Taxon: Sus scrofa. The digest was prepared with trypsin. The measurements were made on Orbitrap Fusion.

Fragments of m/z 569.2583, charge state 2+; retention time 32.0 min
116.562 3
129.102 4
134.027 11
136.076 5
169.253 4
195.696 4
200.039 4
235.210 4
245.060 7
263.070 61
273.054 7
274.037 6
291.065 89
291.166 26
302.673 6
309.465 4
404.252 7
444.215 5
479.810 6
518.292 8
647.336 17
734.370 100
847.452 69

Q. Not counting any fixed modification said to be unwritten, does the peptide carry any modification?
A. Yes. Modification list: carboxymethylation on C1.

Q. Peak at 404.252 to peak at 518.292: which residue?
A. Gap of 114.040 observed, consistent with residue mass 114.043 for asparagine (N).

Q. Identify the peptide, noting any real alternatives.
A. C[Carboxymethyl]EISENISGK
Assignment confidence: almost certain, 99%

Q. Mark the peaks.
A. y1-H2O = 129.102, a1 = 134.027, a2 = 263.070, b2-H2O = 273.054, b2 = 291.065, y3 = 291.166, y4 = 404.252, y5 = 518.292, y6 = 647.336, y7 = 734.370, y8 = 847.452

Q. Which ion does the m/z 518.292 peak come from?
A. Ion: y5. m/z: 518.292. Corresponds to the last 5 residues (NISGK), charge 1+.